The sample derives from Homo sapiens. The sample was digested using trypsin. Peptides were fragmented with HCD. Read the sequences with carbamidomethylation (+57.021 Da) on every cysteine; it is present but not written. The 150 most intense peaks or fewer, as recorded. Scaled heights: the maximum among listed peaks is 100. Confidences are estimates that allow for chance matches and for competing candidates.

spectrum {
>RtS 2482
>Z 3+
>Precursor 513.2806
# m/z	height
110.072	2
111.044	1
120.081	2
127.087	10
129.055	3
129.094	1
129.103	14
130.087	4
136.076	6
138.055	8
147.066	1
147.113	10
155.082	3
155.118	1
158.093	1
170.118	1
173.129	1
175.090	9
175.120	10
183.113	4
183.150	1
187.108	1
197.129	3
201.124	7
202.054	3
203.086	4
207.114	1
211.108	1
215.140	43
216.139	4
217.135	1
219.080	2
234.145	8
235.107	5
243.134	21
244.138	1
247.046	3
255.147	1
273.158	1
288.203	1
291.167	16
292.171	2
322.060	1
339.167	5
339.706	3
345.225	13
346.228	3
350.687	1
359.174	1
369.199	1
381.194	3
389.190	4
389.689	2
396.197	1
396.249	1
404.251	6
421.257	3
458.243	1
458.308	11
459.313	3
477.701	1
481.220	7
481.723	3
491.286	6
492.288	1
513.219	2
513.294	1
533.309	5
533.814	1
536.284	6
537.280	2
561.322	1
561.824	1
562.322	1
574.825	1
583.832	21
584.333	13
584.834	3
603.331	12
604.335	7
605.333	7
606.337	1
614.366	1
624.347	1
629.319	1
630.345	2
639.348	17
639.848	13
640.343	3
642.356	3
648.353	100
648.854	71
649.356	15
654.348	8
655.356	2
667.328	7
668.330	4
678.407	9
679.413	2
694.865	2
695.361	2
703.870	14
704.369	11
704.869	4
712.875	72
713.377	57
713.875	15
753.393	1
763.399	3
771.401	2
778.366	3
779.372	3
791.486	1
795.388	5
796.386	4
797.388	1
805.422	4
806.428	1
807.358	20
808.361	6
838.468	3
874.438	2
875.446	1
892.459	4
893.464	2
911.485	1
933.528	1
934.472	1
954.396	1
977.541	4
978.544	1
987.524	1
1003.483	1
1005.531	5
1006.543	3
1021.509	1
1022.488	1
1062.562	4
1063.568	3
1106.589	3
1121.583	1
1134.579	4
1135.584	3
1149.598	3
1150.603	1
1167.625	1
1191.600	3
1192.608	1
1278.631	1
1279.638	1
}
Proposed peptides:
  LEETARALYSLGSK (0.99)
Modifications: none
Calculated monoisotopic mass: 1536.8148 Da
Error: +3.4 ppm
Explained intensity: 65%
Bonds covered: 12 of 13
From protein: ADP-ribosylhydrolase ARH1 (ADPRH, P54922)
Organism: Homo sapiens
Neutral mass: 1536.820 Da
Stretches of unproven order: A5-R6
Matched peaks: 129.103 y1-H2O; 130.087 y1-NH3; 136.076 imm(Y); 147.113 y1; 173.129 internal SL-CO; 183.113 internal SL-H2O; 201.124 internal SL; 215.140 a2; 234.145 y2; 243.134 b2; 244.138 b2 isotope; 273.158 y3-H2O; 291.167 y3; 292.171 y3 isotope; 350.687 b6++; 404.251 y4; 491.286 y5; 492.288 y5 isotope; 533.309 y10++; 533.814 y10++ isotope; 574.825 y11-H2O++; 583.832 y11++; 584.333 y11++ isotope; 584.834 y11++ 2nd isotope; 639.348 y12-H2O++; 639.848 y12-H2O++ isotope; 648.353 y12++; 648.854 y12++ isotope; 649.356 y12++ 2nd isotope; 654.348 y6; 655.356 y6 isotope; 703.870 y13-H2O++; 704.369 y13-H2O++ isotope; 704.869 y13-H2O++ 2nd isotope; 712.875 y13++; 713.377 y13++ isotope; 713.875 y13++ 2nd isotope; 753.393 b7-H2O; 771.401 b7; 838.468 y8; 977.541 y9-NH3; 978.544 y9-NH3 isotope; 1106.589 a10; 1134.579 b10; 1135.584 b10 isotope